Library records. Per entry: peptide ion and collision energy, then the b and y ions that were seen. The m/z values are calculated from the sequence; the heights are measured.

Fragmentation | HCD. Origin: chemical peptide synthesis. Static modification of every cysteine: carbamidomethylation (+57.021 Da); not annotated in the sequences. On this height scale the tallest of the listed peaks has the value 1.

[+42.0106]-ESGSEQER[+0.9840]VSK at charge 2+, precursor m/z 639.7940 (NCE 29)
147.113; 0.30 <y1> / 234.145; 1.00 <y2> / 259.092; 0.10 <b2> / 316.114; 0.11 <b3> / 333.213; 0.40 <y3> / 490.298; 0.15 <y4> / 619.341; 0.31 <y5> / 747.400; 0.36 <y6>
789.290; 0.10 <b7> / 876.442; 0.33 <y7> / 963.474; 0.10 <y8> / 1020.496; 0.15 <y9> / 1107.528; 0.16 <y10>

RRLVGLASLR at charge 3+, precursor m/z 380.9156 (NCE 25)
157.108; 0.06 <b2^2+> / 175.119; 0.48 <y1> / 213.650; 0.04 <b3^2+> / 223.640; 0.05 <y4^2+> / 263.185; 0.02 <b4^2+> / 280.182; 0.02 <y5^2+> / 288.203; 0.06 <y2> / 291.695; 0.09 <b5^2+>
348.237; 0.06 <b6^2+> / 375.235; 1.00 <y3> / 383.756; 0.14 <b7^2+> / 427.272; 0.71 <b8^2+> / 446.272; 0.82 <y4> / 483.814; 0.63 <b9^2+> / 492.819; 0.34 <y9^2+> / 559.356; 0.13 <y5>
616.378; 0.36 <y6> / 715.446; 0.09 <y7> / 828.530; 0.07 <y8> / 853.537; 0.04 <b8>

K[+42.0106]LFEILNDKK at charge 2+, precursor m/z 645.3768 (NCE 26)
147.113; 0.06 <y1> / 275.208; 0.19 <y2> / 284.197; 0.44 <b2> / 390.235; 0.03 <y3> / 431.265; 0.16 <b3> / 503.782; 0.05 <y8^2+> / 504.278; 0.13 <y4> / 560.308; 0.16 <b4>
617.362; 0.21 <y5> / 673.392; 0.09 <b5> / 730.446; 0.18 <y6> / 786.476; 0.05 <b6> / 859.488; 0.25 <y7> / 900.519; 0.01 <b7> / 1006.557; 1.00 <y8> / 1015.546; 0.10 <b8>
1119.641; 0.13 <y9> / 1143.641; 0.03 <b9>

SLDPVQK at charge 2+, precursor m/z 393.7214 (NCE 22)
147.113; 0.03 <y1> / 201.123; 0.40 <b2> / 275.171; 0.05 <y2> / 293.663; 0.02 <y5^2+> / 316.150; 0.14 <b3> / 350.205; 0.04 <y6^2+> / 374.240; 0.02 <y3> / 471.293; 0.55 <y4>
586.320; 1.00 <y5> / 640.330; 0.01 <b6> / 699.404; 0.03 <y6>

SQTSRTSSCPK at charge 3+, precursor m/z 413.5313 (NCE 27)
147.113; 0.02 <y1> / 216.098; 0.11 <b2> / 244.166; 0.16 <y2> / 404.196; 0.02 <y3> / 418.208; 0.01 <y7^2+> / 461.724; 0.11 <y8^2+> / 491.228; 0.03 <y4> / 512.248; 1.00 <y9^2+>
576.277; 0.08 <y10^2+> / 578.260; 0.02 <y5> / 679.308; 0.03 <y6>

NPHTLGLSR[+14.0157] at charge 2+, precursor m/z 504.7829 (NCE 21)
349.162; 0.01 <b3> / 399.235; 1.00 <y7^2+> / 446.272; 0.02 <y4> / 447.761; 0.05 <y8^2+> / 559.356; 0.03 <y5> / 660.404; 0.04 <y6> / 797.463; 0.03 <y7>

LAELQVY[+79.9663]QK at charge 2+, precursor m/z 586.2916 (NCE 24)
147.113; 0.11 <y1> / 185.128; 0.88 <b2> / 275.171; 0.10 <y2> / 314.171; 1.00 <b3> / 373.168; 0.11 <y5^2+> / 427.255; 0.35 <b4> / 429.710; 0.10 <y6^2+> / 494.231; 0.38 <y7^2+>
518.201; 0.83 <y3> / 529.750; 0.30 <y8^2+> / 555.314; 0.22 <b5> / 617.269; 0.93 <y4> / 654.382; 0.18 <b6> / 745.328; 0.59 <y5> / 858.412; 0.92 <y6> / 897.412; 0.07 <b7>
987.455; 0.76 <y7> / 1025.470; 0.08 <b8> / 1058.492; 0.37 <y8>

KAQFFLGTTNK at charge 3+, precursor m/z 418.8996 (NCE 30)
131.081; 0.04 <y2^2+> / 147.113; 0.15 <y1> / 200.139; 0.06 <b2> / 261.156; 0.27 <y2> / 328.198; 0.19 <b3> / 362.203; 0.25 <y3> / 463.251; 0.16 <y4> / 475.266; 0.83 <b4>
520.273; 1.00 <y5> / 622.335; 0.68 <b5> / 633.357; 0.29 <y6> / 735.419; 0.03 <b6>

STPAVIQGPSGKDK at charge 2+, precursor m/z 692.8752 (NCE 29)
147.113; 0.01 <y1> / 189.087; 0.05 <b2> / 262.140; 0.02 <y2> / 357.177; 0.05 <b4> / 456.245; 0.05 <b5> / 514.790; 0.03 <y10^2+> / 550.309; 0.01 <y11^2+> / 569.329; 0.01 <b6>
598.835; 1.00 <y12^2+> / 631.341; 0.03 <y6> / 649.359; 0.02 <y13^2+> / 688.362; 0.14 <y7> / 816.421; 0.07 <y8> / 929.505; 0.16 <y9> / 1028.573; 0.06 <y10> / 1099.611; 0.02 <y11>
1196.663; 0.07 <y12>

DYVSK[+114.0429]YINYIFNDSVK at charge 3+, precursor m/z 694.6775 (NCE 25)
147.113; 0.03 <y1> / 279.098; 0.56 <b2> / 333.213; 0.03 <y3> / 355.179; 0.03 <y6^2+> / 378.166; 0.15 <b3> / 411.721; 0.08 <y7^2+> / 448.240; 0.04 <y4> / 465.198; 0.02 <b4>
549.267; 0.04 <b8^2+> / 550.275; 0.03 <y9^2+> / 562.283; 0.13 <y5> / 630.798; 0.11 <b9^2+> / 707.336; 0.03 <b5> / 709.352; 1.00 <y6> / 809.417; 0.15 <y12^2+> / 822.436; 0.45 <y7>
852.933; 0.63 <y13^2+> / 870.399; 0.10 <b6> / 902.467; 0.50 <y14^2+> / 983.483; 0.09 <b7> / 985.499; 0.26 <y8> / 1097.526; 0.14 <b8> / 1099.542; 0.28 <y9> / 1212.626; 0.07 <y10>
1260.589; 0.16 <b9> / 1375.689; 0.07 <y11>

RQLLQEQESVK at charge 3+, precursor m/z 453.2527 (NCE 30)
147.113; 0.24 <y1> / 246.181; 0.05 <y2> / 256.171; 0.01 <b4^2+> / 285.167; 0.31 <b2> / 333.213; 0.13 <y3> / 384.722; 0.01 <b6^2+> / 398.251; 1.00 <b3> / 462.256; 0.16 <y4>
511.335; 0.53 <b4> / 590.314; 0.12 <y5> / 639.394; 0.15 <b5> / 719.357; 0.30 <y6> / 768.436; 0.02 <b6> / 847.416; 0.10 <y7>

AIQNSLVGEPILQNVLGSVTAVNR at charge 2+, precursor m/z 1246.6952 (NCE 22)
175.119; 0.07 <y1> / 289.162; 0.31 <y2> / 313.187; 0.02 <b3> / 388.230; 0.18 <y3> / 427.230; 0.02 <b4> / 459.267; 0.15 <y4> / 514.262; 0.05 <b5> / 560.315; 0.24 <y5>
627.346; 0.22 <b6> / 659.383; 0.11 <y6> / 726.414; 0.49 <b7> / 746.416; 0.09 <y7> / 783.436; 0.10 <b8> / 803.437; 0.30 <y8> / 912.479; 0.65 <b9> / 916.521; 0.21 <y9>
1009.531; 0.01 <b10> / 1015.589; 0.05 <y10> / 1090.605; 0.10 <y21^2+> / 1122.615; 0.15 <b11> / 1129.632; 0.18 <y11> / 1154.635; 0.17 <y22^2+> / 1235.699; 0.10 <b12> / 1257.691; 0.15 <y12>
1363.758; 0.10 <b13> / 1370.775; 0.23 <y13> / 1576.869; 0.11 <b15> / 1580.912; 1.00 <y15> / 1689.953; 0.13 <b16> / 1709.954; 0.10 <y16> / 1746.975; 0.04 <b17> / 1766.976; 0.69 <y17>
1834.007; 0.02 <b18> / 1866.044; 0.17 <y18> / 1933.075; 0.07 <b19> / 1979.128; 0.02 <y19>

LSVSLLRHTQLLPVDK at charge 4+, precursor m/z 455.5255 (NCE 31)
147.113; 0.20 <y1> / 201.123; 0.12 <b2> / 229.634; 0.06 <y4^2+> / 262.140; 0.49 <y2> / 361.208; 0.07 <y3> / 379.224; 0.02 <b10^3+> / 458.261; 1.00 <y4> / 504.303; 0.09 <b9^2+>
507.303; 0.14 <y13^3+> / 525.801; 0.02 <y9^2+> / 540.326; 0.12 <y14^3+> / 568.333; 0.48 <b10^2+> / 569.337; 0.34 <y15^3+> / 571.345; 0.14 <y5> / 603.851; 0.04 <y10^2+> / 624.875; 0.21 <b11^2+>
660.393; 0.11 <y11^2+> / 684.429; 0.11 <y6> / 716.935; 0.10 <y12^2+> / 760.451; 0.77 <y13^2+> / 769.493; 0.02 <b7> / 812.488; 0.01 <y7> / 913.535; 0.02 <y8> / 1248.742; 0.04 <b11>